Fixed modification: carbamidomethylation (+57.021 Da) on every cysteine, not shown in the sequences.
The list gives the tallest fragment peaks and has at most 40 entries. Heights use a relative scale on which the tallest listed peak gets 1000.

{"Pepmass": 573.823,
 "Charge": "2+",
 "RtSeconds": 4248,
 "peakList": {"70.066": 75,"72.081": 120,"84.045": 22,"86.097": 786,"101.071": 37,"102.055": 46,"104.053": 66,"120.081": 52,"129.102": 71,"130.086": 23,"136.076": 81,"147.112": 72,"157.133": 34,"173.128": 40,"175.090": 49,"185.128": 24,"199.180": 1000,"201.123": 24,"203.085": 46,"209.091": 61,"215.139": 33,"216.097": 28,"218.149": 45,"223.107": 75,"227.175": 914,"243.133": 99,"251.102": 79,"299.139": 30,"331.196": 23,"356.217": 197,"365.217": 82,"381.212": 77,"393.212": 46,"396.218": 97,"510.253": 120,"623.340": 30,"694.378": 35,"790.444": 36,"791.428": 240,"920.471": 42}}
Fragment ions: y1 +K at 147.112; y2 +A at 218.149; y3 +Y at 381.212; y4 +Q[Deamidated] at 510.253; y5 +I at 623.340; y6 +A at 694.378; y7 +P at 791.428; y7^2 at 396.218; y8 +E at 920.471; b2 +LL at 227.175; b3 +E at 356.217; y1-H2O at 129.102; y1-NH3 at 130.086; y2-NH3 at 201.123; a2 at 199.180; internal-AI-CO at 157.133; internal-AI at 185.128; internal-LE-CO at 215.139; internal-LE at 243.133; immonium P at 70.066; immonium E-H2O at 84.045; immonium L/I at 86.097; immonium E at 102.055; immonium Y at 136.076
Suggested sequence: LLEPAIQ[Deamidated]YAK
Certainty: very strong
Close rivals: none
Formula: C54H87N11O16
Explained intensity: 83%
Backbone bonds with an ion: 8 of 9
Protein's organism: Cryptococcus neoformans

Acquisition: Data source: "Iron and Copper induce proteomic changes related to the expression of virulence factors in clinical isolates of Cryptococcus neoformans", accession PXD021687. The biological source of the sample is Cryptococcus neoformans VNI. Digestion enzyme: trypsin. Instrument = Q Exactive HF.